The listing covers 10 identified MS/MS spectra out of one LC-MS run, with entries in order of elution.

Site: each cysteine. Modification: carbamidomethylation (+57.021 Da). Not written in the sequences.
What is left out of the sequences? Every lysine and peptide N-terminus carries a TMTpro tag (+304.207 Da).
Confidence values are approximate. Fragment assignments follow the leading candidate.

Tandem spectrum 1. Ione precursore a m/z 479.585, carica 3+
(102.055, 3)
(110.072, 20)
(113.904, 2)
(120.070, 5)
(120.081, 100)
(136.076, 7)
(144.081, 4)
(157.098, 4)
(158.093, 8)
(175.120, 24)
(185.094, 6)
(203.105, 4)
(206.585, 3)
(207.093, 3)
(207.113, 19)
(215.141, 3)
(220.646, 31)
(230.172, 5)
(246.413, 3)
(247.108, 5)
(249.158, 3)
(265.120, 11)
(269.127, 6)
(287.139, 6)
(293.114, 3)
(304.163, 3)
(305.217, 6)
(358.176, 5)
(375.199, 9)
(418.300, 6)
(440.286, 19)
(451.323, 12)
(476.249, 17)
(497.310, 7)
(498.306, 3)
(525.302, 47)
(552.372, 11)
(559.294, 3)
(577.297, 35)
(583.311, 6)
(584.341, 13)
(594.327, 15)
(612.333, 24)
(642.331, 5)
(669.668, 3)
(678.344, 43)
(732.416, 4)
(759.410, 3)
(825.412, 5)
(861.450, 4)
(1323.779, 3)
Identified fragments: 175.120 y1, 304.163 y2, 375.199 y3, 476.249 y4, 577.297 y5, 678.344 y6, 825.412 y7, 525.302 b2, 612.333 b3, 759.410 b4, 158.093 y1-17, 287.139 y2-17, 358.176 y3-17, 594.327 b3-18, 497.310 a2, 584.341 a3, 185.094 int TT-18, 203.105 int TT, 102.055 imm E, 120.081 imm F, 136.076 imm Y, 305.217 whole tag
Best candidate: GYSFTTTAER
Match confidence: confident
Molecular formula: C57[13C]7H98N14[15N]2O21
Explained intensity: 65%
Residues whose order the peaks leave open: G1-Y2

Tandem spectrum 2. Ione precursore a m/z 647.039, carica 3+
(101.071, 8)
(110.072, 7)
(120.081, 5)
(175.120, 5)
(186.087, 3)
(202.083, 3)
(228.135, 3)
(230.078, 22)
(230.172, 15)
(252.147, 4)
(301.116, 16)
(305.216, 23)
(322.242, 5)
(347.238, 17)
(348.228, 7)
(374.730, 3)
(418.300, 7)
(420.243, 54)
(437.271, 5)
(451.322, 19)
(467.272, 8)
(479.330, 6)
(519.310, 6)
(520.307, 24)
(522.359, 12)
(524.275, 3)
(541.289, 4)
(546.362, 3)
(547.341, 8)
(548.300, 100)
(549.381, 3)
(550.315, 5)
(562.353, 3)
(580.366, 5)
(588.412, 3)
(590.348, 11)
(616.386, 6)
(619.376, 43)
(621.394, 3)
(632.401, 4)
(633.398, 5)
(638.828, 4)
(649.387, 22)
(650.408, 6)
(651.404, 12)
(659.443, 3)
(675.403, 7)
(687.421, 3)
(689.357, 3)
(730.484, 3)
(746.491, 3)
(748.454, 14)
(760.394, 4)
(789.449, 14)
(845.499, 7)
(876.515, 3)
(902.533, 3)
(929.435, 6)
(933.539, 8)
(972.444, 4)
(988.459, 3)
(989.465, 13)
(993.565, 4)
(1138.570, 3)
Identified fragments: 451.322 y1, 522.359 y2, 418.300 b1, 547.341 b2, 675.403 b3, 789.449 b4, 902.533 b5, 633.398 y3-17, 101.071 imm Q, 305.216 whole tag
Best candidate: LEQNLQQMQAK
Match confidence: probable
Molecular formula: C71[13C]14H145N19[15N]4O25S
Explained intensity: 16%
Taxon: Mus musculus
Residues whose order the peaks leave open: Q6-Q9
Probably co-isolated: TSGVVQGVASVAEK/3 at m/z 647.38, with 550.315 b3, 580.366 y2, 649.387 b4, 651.404 y3, 748.454 b5, 876.515 b6, 933.539 b7

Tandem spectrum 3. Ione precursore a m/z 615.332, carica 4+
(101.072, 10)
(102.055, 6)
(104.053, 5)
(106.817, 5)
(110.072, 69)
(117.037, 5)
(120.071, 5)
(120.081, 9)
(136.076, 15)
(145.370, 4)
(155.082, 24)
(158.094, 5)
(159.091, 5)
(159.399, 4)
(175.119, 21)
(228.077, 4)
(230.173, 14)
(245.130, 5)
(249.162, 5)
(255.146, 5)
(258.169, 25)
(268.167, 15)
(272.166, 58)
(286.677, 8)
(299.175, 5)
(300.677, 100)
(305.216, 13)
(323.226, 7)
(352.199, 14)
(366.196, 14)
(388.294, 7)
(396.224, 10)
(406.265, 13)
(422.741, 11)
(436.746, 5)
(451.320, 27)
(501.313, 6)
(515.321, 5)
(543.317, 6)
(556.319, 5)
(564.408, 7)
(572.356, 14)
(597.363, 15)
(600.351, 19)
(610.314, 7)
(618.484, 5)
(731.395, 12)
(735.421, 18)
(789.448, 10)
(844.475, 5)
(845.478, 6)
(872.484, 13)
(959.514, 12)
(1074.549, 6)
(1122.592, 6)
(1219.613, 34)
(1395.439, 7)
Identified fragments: 175.119 y1, 501.313 y4, 572.356 y5, 286.677 y5^2, 735.421 y6, 872.484 y7, 436.746 y7^2, 959.514 y8, 1122.592 y9, 1219.613 y10, 610.314 y10^2, 406.265 b1, 543.317 b2, 272.166 b2^2, 600.351 b3, 300.677 b3^2, 731.395 b4, 366.196 b4^2, 844.475 b5, 422.741 b5^2, 556.319 b8^2, 158.094 y1-17, 515.321 a2, 155.082 int PG, 268.167 int LPG, 299.175 int GLQ, 396.224 int PGLQ, 101.072 imm Q, 104.053 imm M, 110.072 imm H, 136.076 imm Y, 305.216 whole tag
Best candidate: THGMLPGLQPYSHYALNVR
Match confidence: confident
Molecular formula: C105[13C]7H173N29[15N]2O29S
Explained intensity: 73%
Taxon: Mus musculus
Residues whose order the peaks leave open: P6-L8, L16-V18

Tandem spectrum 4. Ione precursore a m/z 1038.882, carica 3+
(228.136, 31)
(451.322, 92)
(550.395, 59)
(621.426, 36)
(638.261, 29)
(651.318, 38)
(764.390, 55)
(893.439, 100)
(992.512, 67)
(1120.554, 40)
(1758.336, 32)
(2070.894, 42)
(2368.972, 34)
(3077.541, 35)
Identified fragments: 451.322 y1, 550.395 y2, 621.426 y3, 651.318 b3, 764.390 b4, 893.439 b5, 992.512 b6, 1120.554 b7, 228.136 int VQ
Best candidate: ADCIEVQVQSSDTPVTQTTEAVK
Match confidence: probable
Molecular formula: C119[13C]14H222N30[15N]4O48S
Explained intensity: 75%
Taxon: Mus musculus
Residues whose order the peaks leave open: A1-C3, V8-E20

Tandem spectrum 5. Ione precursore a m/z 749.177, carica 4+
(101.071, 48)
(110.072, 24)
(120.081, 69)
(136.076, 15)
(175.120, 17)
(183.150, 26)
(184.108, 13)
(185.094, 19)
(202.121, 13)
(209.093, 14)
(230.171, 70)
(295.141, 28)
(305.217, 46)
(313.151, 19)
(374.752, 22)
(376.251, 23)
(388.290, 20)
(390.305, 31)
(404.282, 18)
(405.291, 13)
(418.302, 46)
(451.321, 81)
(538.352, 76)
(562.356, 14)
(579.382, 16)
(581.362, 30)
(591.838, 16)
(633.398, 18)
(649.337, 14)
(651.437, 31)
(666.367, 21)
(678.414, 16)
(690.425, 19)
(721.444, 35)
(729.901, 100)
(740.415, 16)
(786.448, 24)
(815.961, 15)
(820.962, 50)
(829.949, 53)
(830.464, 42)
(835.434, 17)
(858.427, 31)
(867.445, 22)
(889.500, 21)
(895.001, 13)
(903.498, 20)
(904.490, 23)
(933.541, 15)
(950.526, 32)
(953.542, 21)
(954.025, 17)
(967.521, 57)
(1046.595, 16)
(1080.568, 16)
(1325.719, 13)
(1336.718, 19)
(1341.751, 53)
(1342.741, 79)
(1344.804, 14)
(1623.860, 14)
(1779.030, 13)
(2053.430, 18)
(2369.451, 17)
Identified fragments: 451.321 y1, 538.352 y2, 651.437 y3, 374.752 y4^2, 376.251 b1, 729.901 b12^2, 786.448 b13^2, 829.949 b14^2, 903.498 b15^2, 967.521 b16^2, 950.526 y15-18^2, 820.962 b14-18^2, 295.141 int QPS-18, 313.151 int QPS, 101.071 imm Q, 120.081 imm F, 305.217 whole tag
Best candidate: AISSEGARPAVDLSFQPSQPLSK
Match confidence: probable
Molecular formula: C120[13C]14H219N31[15N]4O41
Explained intensity: 42%
Taxon: Mus musculus
Residues whose order the peaks leave open: I2-D12, P17-Q19

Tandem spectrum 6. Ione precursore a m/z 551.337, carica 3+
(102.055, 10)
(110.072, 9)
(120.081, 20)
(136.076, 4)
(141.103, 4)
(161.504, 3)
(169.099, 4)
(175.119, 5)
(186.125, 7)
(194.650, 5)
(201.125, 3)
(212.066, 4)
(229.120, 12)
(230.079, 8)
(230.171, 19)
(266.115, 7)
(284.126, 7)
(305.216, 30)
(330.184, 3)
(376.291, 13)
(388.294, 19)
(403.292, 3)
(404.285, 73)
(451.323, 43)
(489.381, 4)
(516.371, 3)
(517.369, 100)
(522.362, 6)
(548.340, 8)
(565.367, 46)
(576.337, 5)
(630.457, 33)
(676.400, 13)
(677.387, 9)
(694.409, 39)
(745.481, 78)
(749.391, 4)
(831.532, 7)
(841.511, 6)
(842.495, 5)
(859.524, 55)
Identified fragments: 451.323 y1, 565.367 y2, 694.409 y3, 404.285 b1, 517.369 b2, 630.457 b3, 745.481 b4, 859.524 b5, 548.340 y2-17, 676.400 y3-18, 677.387 y3-17, 841.511 b5-18, 842.495 b5-17, 376.291 a1, 831.532 a5, 201.125 int LD-28, 229.120 int LD, 230.079 int DN, 102.055 imm E, 305.216 whole tag
Best candidate: VLLDNVENK
Match confidence: confident
Molecular formula: C61[13C]14H128N14[15N]4O22
Explained intensity: 80%
Taxon: Mus musculus
Residues whose order the peaks leave open: none

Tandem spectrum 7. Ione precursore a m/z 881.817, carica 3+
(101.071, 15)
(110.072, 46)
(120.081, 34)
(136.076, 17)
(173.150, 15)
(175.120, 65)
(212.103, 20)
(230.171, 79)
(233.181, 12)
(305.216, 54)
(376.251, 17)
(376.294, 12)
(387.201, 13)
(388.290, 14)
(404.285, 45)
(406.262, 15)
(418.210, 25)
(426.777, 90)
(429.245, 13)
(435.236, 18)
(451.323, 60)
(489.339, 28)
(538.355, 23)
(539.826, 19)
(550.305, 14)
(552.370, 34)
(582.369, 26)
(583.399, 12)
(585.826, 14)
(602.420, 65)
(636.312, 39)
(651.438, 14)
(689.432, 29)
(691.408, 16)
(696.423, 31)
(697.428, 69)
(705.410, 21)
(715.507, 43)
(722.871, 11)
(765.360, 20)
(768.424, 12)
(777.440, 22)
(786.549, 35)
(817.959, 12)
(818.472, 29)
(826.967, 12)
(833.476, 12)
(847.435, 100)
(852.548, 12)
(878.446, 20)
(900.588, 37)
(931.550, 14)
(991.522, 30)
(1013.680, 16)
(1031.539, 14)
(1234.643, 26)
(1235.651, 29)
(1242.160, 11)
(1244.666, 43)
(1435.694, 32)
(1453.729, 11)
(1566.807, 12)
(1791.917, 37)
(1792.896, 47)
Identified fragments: 451.323 y1, 582.369 y2, 406.262 b1, 705.410 b4, 833.476 b5, 1031.539 b16^2, 101.071 imm Q, 305.216 whole tag
Best candidate: TLADQLEGREELLSSDMK
Match confidence: probable
Molecular formula: C100[13C]14H193N25[15N]4O39S
Explained intensity: 12%
Taxon: Mus musculus
Residues whose order the peaks leave open: L2-D4, L6-D16

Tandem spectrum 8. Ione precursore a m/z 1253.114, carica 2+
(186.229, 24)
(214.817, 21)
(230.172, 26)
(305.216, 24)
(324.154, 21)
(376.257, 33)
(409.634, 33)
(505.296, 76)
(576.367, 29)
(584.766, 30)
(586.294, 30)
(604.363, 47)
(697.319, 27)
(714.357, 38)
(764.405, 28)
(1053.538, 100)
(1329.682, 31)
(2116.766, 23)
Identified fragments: 586.294 y5, 714.357 y6, 1053.538 y9, 376.257 b1, 505.296 b2, 604.363 b3, 764.405 b4, 697.319 y6-17, 576.367 a3, 305.216 whole tag
Best candidate: AEVCPWEFEPLEQPNAER
Match confidence: probable
Molecular formula: C105[13C]7H166N26[15N]2O35S
Explained intensity: 67%
Taxon: Mus musculus
Residues whose order the peaks leave open: P5-E9, P10-E12, P14-R18

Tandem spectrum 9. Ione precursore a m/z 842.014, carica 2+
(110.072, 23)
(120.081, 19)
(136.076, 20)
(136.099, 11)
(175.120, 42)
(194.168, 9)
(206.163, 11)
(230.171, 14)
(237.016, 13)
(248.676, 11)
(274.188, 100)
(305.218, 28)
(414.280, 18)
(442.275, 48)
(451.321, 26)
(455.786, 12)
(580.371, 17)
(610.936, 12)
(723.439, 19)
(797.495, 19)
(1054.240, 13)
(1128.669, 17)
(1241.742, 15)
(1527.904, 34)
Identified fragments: 175.120 y1, 274.188 y2, 1128.669 y10, 1241.742 y11, 442.275 b1, 797.495 b4, 414.280 a1, 110.072 imm H, 305.218 whole tag
Best candidate: HILELASILDVR
Match confidence: probable
Molecular formula: C70[13C]7H132N18[15N]2O21
Explained intensity: 56%
Taxon: Mus musculus
Residues whose order the peaks leave open: L3-E4, L5-D10

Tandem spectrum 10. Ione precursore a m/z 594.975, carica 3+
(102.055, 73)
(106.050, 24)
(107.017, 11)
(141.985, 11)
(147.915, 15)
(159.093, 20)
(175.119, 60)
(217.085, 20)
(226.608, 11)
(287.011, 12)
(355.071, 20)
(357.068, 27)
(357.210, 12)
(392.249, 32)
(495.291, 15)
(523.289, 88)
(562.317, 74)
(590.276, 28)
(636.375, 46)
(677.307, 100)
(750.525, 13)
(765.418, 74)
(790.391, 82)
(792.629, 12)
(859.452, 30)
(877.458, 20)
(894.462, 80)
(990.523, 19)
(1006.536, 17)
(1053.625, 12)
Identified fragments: 175.119 y1, 590.276 y4, 677.307 y5, 790.391 y6, 392.249 b1, 523.289 b2, 636.375 b3, 765.418 b4, 894.462 b5, 495.291 a2, 102.055 imm E, 159.093 imm W
Best candidate: SMLEEVISNWDR
Match confidence: confident
Molecular formula: C71[13C]7H124N18[15N]2O25S
Explained intensity: 66%
Taxon: Mus musculus
Residues whose order the peaks leave open: N9-D11

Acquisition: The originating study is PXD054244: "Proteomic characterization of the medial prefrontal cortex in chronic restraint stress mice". Organism: Mus musculus. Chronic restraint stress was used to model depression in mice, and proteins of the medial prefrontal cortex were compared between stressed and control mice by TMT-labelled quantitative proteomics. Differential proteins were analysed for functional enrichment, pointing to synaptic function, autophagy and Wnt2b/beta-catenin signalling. Recorded for this sample: material: medial prefrontal cortex. The proteins were cleaved with trypsin. For these measurements the instrument was Orbitrap Fusion Lumos.